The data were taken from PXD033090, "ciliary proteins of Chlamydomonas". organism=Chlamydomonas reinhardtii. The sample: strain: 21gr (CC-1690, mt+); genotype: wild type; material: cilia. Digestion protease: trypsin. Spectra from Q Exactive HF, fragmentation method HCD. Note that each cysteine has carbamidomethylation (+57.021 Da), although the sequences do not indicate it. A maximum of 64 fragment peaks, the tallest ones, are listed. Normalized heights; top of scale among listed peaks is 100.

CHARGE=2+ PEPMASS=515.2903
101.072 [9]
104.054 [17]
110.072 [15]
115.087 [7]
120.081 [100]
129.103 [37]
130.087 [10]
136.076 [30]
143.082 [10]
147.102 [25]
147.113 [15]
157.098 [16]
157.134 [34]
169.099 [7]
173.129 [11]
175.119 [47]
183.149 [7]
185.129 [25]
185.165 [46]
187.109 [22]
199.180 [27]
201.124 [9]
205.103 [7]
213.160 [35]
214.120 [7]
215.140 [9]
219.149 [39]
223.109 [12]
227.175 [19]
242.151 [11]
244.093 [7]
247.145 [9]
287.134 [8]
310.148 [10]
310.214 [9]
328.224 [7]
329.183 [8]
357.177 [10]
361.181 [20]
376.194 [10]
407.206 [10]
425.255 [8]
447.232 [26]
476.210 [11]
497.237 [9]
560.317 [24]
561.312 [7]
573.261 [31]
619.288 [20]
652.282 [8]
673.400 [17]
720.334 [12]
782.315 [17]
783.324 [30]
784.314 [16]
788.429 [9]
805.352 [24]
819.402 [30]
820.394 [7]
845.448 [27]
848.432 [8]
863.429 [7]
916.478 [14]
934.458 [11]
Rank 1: LAGDLLASGGR (confidence 99%)
Mods: none
Molecular formula: C43H76N14O15
Mass error: +4.5 ppm
Cleavages seen: 8 of 10
Protein's organism: Chlamydomonas reinhardtii
Observed mass: 1028.566 Da
Peptide ends: one end was not made by the enzyme
What each peak is:
101.072 [9] unknown
104.054 [17] unknown
110.072 [15] unknown
115.087 [7] unknown
120.081 [100] unknown
129.103 [37] unknown
130.087 [10] unknown
136.076 [30] unknown
143.082 [10] unknown
147.102 [25] unknown
147.113 [15] unknown
157.098 [16] unknown
157.134 [34] a2
169.099 [7] unknown
173.129 [11] unknown
175.119 [47] y1
183.149 [7] unknown
185.129 [25] b2
185.165 [46] unknown
187.109 [22] unknown
199.180 [27] unknown
201.124 [9] unknown
205.103 [7] unknown
213.160 [35] unknown
214.120 [7] unknown
215.140 [9] unknown
219.149 [39] unknown
223.109 [12] unknown
227.175 [19] unknown
242.151 [11] b3
244.093 [7] internal AGD
247.145 [9] unknown
287.134 [8] unknown
310.148 [10] unknown
310.214 [9] unknown
328.224 [7] unknown
329.183 [8] a4
357.177 [10] b4
361.181 [20] unknown
376.194 [10] y4
407.206 [10] unknown
425.255 [8] unknown
447.232 [26] y5
476.210 [11] unknown
497.237 [9] unknown
560.317 [24] y6
561.312 [7] unknown
573.261 [31] unknown
619.288 [20] unknown
652.282 [8] unknown
673.400 [17] y7
720.334 [12] unknown
782.315 [17] unknown
783.324 [30] unknown
784.314 [16] unknown
788.429 [9] y8
805.352 [24] unknown
819.402 [30] unknown
820.394 [7] unknown
845.448 [27] y9
848.432 [8] unknown
863.429 [7] unknown
916.478 [14] y10
934.458 [11] unknown